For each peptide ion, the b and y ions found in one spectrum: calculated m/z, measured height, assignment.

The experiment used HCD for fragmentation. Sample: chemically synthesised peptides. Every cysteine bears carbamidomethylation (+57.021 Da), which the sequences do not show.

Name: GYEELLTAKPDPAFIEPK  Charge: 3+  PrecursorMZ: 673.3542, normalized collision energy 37
	MZ 147.113 INT 37 (y_1)
	MZ 221.092 INT 35 (b_2)
	MZ 244.166 INT 68 (y_2)
	MZ 350.135 INT 16 (b_3)
	MZ 373.208 INT 4 (y_3)
	MZ 479.177 INT 8 (b_4)
	MZ 486.292 INT 100 (y_4)
	MZ 507.269 INT 2 (y_9^2)
	MZ 571.316 INT 3 (y_10^2)
	MZ 633.361 INT 5 (y_5)
	MZ 801.451 INT 29 (y_7)
	MZ 916.477 INT 3 (y_8)
	MZ 1013.530 INT 20 (y_9)
	MZ 1212.662 INT 2 (y_11)
	MZ 1313.710 INT 3 (y_12)

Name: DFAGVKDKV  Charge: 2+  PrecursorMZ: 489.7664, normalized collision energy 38
	MZ 118.086 INT 14 (y_1)
	MZ 245.155 INT 2 (y_4^2)
	MZ 246.181 INT 33 (y_2)
	MZ 263.103 INT 100 (b_2)
	MZ 294.689 INT 2 (y_5^2)
	MZ 323.200 INT 10 (y_6^2)
	MZ 334.140 INT 17 (b_3)
	MZ 358.719 INT 14 (y_7^2)
	MZ 361.208 INT 32 (y_3)
	MZ 391.161 INT 23 (b_4)
	MZ 432.253 INT 3 (y_8^2)
	MZ 489.303 INT 63 (y_4)
	MZ 490.230 INT 3 (b_5)
	MZ 588.372 INT 12 (y_5)
	MZ 645.393 INT 45 (y_6)
	MZ 716.430 INT 69 (y_7)
	MZ 733.352 INT 6 (b_7)
	MZ 861.446 INT 3 (b_8)

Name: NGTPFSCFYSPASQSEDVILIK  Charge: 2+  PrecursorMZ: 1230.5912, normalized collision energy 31
	MZ 147.113 INT 17 (y_1)
	MZ 172.072 INT 9 (b_2)
	MZ 260.197 INT 20 (y_2)
	MZ 273.119 INT 19 (b_3)
	MZ 373.281 INT 34 (y_3)
	MZ 486.365 INT 20 (y_4)
	MZ 517.241 INT 5 (b_5)
	MZ 585.433 INT 16 (y_5)
	MZ 604.273 INT 5 (b_6)
	MZ 650.361 INT 3 (y_12^2)
	MZ 700.460 INT 11 (y_6)
	MZ 764.303 INT 6 (b_7)
	MZ 829.503 INT 5 (y_7)
	MZ 911.372 INT 6 (b_8)
	MZ 916.535 INT 16 (y_8)
	MZ 1044.594 INT 8 (y_9)
	MZ 1074.435 INT 8 (b_9)
	MZ 1094.535 INT 33 (y_19^2)
	MZ 1131.626 INT 17 (y_10)
	MZ 1145.059 INT 2 (y_20^2)
	MZ 1161.467 INT 8 (b_10)
	MZ 1202.663 INT 6 (y_11)
	MZ 1299.715 INT 100 (y_12)
	MZ 1329.557 INT 3 (b_12)
	MZ 1386.747 INT 67 (y_13)
	MZ 1549.811 INT 29 (y_14)
	MZ 1696.879 INT 14 (y_15)
	MZ 1856.910 INT 7 (y_16)
	MZ 1943.942 INT 8 (y_17)

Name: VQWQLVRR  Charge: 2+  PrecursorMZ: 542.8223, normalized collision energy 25
	MZ 175.119 INT 69 (y_1)
	MZ 228.134 INT 56 (b_2)
	MZ 331.220 INT 7 (y_2)
	MZ 414.214 INT 7 (b_3)
	MZ 429.259 INT 42 (y_6^2)
	MZ 430.288 INT 7 (y_3)
	MZ 493.288 INT 16 (y_7^2)
	MZ 542.272 INT 100 (b_4)
	MZ 655.356 INT 5 (b_5)
	MZ 671.431 INT 7 (y_5)
	MZ 857.510 INT 20 (y_6)
	MZ 910.526 INT 60 (b_7)

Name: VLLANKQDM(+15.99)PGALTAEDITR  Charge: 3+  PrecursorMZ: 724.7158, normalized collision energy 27
	MZ 175.119 INT 14 (y_1)
	MZ 213.160 INT 75 (b_2)
	MZ 326.244 INT 25 (b_3)
	MZ 504.278 INT 12 (y_4)
	MZ 515.273 INT 8 (b_9^2)
	MZ 572.304 INT 57 (y_11^2)
	MZ 592.311 INT 13 (b_11^2)
	MZ 627.829 INT 18 (b_12^2)
	MZ 633.320 INT 31 (y_5)
	MZ 704.357 INT 58 (y_6)
	MZ 805.405 INT 100 (y_7)
	MZ 831.412 INT 11 (y_15^2)
	MZ 882.504 INT 13 (b_8)
	MZ 888.433 INT 22 (y_16^2)
	MZ 892.448 INT 24 (b_17^2)
	MZ 918.489 INT 60 (y_8)
	MZ 923.952 INT 44 (y_17^2)
	MZ 948.990 INT 16 (b_18^2)
	MZ 980.494 INT 91 (y_18^2)
	MZ 989.526 INT 21 (y_9)
	MZ 1029.540 INT 35 (b_9)
	MZ 1046.548 INT 13 (y_10)
	MZ 1143.600 INT 39 (y_11)

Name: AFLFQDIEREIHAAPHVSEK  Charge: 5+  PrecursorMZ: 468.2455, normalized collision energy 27
	MZ 147.113 INT 8 (y_1)
	MZ 219.113 INT 31 (b_2)
	MZ 348.687 INT 7 (y_6^2)
	MZ 363.187 INT 11 (y_3)
	MZ 462.256 INT 14 (y_4)
	MZ 539.290 INT 13 (y_14^3)
	MZ 544.796 INT 10 (y_10^2)
	MZ 577.632 INT 40 (y_15^3)
	MZ 620.318 INT 69 (y_16^3)
	MZ 669.341 INT 100 (y_17^3)
	MZ 696.367 INT 17 (y_6)
	MZ 838.442 INT 10 (y_8)
	MZ 865.945 INT 11 (y_15^2)

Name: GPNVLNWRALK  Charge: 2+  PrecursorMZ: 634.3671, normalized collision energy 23
	MZ 147.113 INT 28 (y_1)
	MZ 155.081 INT 4 (b_2)
	MZ 260.197 INT 10 (y_2)
	MZ 269.124 INT 21 (b_3)
	MZ 331.234 INT 12 (y_3)
	MZ 368.193 INT 41 (b_4)
	MZ 481.277 INT 18 (b_5)
	MZ 487.335 INT 14 (y_4)
	MZ 500.309 INT 4 (y_8^2)
	MZ 504.772 INT 13 (b_9^2)
	MZ 557.330 INT 11 (y_9^2)
	MZ 561.314 INT 29 (b_10^2)
	MZ 595.320 INT 5 (b_6)
	MZ 605.856 INT 19 (y_10^2)
	MZ 673.414 INT 26 (y_5)
	MZ 787.457 INT 78 (y_6)
	MZ 900.541 INT 100 (y_7)
	MZ 937.500 INT 12 (b_8)
	MZ 999.610 INT 22 (y_8)
	MZ 1008.537 INT 11 (b_9)
	MZ 1113.653 INT 12 (y_9)
	MZ 1121.621 INT 37 (b_10)

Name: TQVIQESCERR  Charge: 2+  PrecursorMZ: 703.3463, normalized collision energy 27
	MZ 175.119 INT 45 (y_1)
	MZ 230.114 INT 100 (b_2)
	MZ 329.182 INT 84 (b_3)
	MZ 331.220 INT 92 (y_2)
	MZ 354.166 INT 8 (y_5^2)
	MZ 442.266 INT 25 (b_4)
	MZ 539.259 INT 13 (y_8^2)
	MZ 570.325 INT 10 (b_5)
	MZ 588.793 INT 34 (y_9^2)
	MZ 652.822 INT 8 (y_10^2)
	MZ 699.367 INT 34 (b_6)
	MZ 707.325 INT 50 (y_5)
	MZ 836.368 INT 9 (y_6)
	MZ 1075.472 INT 26 (b_9)
	MZ 1077.511 INT 8 (y_8)
	MZ 1176.579 INT 7 (y_9)
	MZ 1231.574 INT 42 (b_10)